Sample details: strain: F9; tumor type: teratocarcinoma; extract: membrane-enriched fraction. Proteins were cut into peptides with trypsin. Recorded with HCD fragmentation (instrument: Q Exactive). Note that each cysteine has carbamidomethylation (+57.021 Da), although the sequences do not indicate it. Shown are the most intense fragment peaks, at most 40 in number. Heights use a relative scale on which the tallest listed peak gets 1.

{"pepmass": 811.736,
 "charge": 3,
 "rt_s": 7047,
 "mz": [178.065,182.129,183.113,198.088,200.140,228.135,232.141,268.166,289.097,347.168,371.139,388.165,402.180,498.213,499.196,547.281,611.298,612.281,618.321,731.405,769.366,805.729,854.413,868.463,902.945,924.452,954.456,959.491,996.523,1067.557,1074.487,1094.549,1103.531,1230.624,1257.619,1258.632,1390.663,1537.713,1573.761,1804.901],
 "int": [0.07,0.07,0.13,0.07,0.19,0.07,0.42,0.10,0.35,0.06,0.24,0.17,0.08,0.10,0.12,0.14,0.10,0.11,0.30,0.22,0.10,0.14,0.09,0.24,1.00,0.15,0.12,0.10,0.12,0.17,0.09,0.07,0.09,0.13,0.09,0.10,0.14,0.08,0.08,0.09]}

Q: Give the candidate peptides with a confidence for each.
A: QVCQLPGLFCYAQHIASIDGR
Probability correct: 0.99

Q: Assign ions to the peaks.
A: y(2) (232.141), y(3) (347.168), y(5) (547.281), y(6) (618.321), y(7) (731.405), y(8) (868.463), y(9) (996.523), y(10) (1067.557), y(11) (1230.624), y(12) (1390.663), y(13) (1537.713), y(13)²⁺ (769.366), y(15)²⁺ (854.413), y(16)²⁺ (902.945), y(17)²⁺ (959.491), y(19)²⁺ (1103.531), b(2) (228.135), b(3) (388.165), b(3)-NH3 (371.139), b(4)-H2O (498.213), b(4)-NH3 (499.196), b(5)-H2O (611.298), b(5)-NH3 (612.281), a(2) (200.140), prec-H2O³⁺ (805.729), LPG internal (268.166), CQ internal (289.097), CQL internal (402.180)

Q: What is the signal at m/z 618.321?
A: m/z 618.321 is identified as y(6), representing the last 6 residues (ASIDGR), charge 1+.

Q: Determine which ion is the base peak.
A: m/z 902.945 = y(16)²⁺; the last 16 residues (PGLFCYAQHIASIDGR), charge 2+.